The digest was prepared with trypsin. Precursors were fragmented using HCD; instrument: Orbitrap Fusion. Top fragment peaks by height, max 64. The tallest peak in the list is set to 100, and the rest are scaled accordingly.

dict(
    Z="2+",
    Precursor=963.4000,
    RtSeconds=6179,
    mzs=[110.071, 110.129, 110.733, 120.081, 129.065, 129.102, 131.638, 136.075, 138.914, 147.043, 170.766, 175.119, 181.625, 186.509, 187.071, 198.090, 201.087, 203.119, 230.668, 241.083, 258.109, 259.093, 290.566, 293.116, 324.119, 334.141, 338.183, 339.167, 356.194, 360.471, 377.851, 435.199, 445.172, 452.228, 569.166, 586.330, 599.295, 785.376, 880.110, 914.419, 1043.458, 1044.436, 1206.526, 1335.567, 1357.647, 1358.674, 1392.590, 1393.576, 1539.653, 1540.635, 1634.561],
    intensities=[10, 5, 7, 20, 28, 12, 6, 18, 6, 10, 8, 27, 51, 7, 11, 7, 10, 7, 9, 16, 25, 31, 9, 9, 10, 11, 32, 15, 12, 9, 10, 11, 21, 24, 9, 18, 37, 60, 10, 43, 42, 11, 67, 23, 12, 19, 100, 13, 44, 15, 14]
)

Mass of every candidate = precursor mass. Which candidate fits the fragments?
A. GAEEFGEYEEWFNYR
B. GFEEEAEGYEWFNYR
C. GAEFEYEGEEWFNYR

Choose A, GAEEFGEYEEWFNYR. Ion types: b and y; matched: 13 for A, 7 for B and 10 for C.

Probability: 99%
Peak assignments: Imm-F (120.081); b2 (129.065); Imm-Y (136.075); y1 (175.119); internal GE (187.071); internal AE (201.087); internal EE-H2O (241.083); b3 (258.109); internal EE (259.093); internal EY (293.116); internal EFG (334.141); y2 (338.183); y3-NH3 (435.199); internal EEW (445.172); y3 (452.228); y4 (599.295); y5 (785.376); y6 (914.419); y7 (1043.458); y8 (1206.526); y9 (1335.567); y10 (1392.590); y11 (1539.653)